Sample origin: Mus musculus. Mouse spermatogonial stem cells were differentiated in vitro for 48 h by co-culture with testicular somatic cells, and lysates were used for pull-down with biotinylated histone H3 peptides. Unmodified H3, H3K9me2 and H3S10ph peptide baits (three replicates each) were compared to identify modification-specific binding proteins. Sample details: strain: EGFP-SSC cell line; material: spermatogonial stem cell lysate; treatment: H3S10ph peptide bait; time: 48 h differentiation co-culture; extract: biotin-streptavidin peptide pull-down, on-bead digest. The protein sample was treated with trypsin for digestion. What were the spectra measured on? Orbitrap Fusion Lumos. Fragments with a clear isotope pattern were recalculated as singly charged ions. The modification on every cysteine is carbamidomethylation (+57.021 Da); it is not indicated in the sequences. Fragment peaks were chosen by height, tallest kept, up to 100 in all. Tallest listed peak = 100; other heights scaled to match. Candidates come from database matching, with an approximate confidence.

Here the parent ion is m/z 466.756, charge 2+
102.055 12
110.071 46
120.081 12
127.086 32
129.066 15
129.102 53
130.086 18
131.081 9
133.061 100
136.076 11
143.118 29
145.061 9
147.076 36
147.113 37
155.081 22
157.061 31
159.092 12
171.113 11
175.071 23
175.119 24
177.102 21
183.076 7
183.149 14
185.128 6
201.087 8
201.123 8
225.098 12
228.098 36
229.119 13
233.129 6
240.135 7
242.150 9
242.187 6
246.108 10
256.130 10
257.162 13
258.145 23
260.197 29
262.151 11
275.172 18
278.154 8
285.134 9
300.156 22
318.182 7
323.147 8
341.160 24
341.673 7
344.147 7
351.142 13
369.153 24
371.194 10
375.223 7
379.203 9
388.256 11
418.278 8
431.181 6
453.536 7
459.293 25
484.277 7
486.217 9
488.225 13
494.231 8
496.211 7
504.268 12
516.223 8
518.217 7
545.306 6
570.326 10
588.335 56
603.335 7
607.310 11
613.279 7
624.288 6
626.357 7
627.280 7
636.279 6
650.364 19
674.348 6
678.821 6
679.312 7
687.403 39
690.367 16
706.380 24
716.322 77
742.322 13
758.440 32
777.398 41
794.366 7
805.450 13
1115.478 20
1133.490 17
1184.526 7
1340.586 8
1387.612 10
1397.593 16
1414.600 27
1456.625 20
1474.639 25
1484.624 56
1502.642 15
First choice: SSAVEALQK
Confidence in the match: 0.99
Modified residues: none
Formula: C39H69N11O15
Calculated mass: 931.4975 Da
Matched intensity: 30%
Protein: PWWP domain-containing DNA repair factor 3A (Pwwp3a, Q6DID5)
Residues: 53-61
Protein's organism: Mus musculus
Order not shown by the fragments: none
Labelled peaks: 147.11 -> y1 +K; 275.17 -> y2 +Q; 388.26 -> y3 +L; 459.29 -> y4 +A; 588.34 -> y5 +E; 687.40 -> y6 +V; 758.44 -> y7 +A; 175.07 -> b2 +SS; 246.11 -> b3 +A; 129.10 -> y1-H2O; 130.09 -> y1-NH3; 257.16 -> y2-H2O; 258.15 -> y2-NH3; 570.33 -> y5-H2O; 157.06 -> b2-H2O; 228.10 -> b3-H2O; 147.08 -> a2; 300.16 -> AVE internal; 371.19 -> AVEA internal; 102.06 -> Imm-E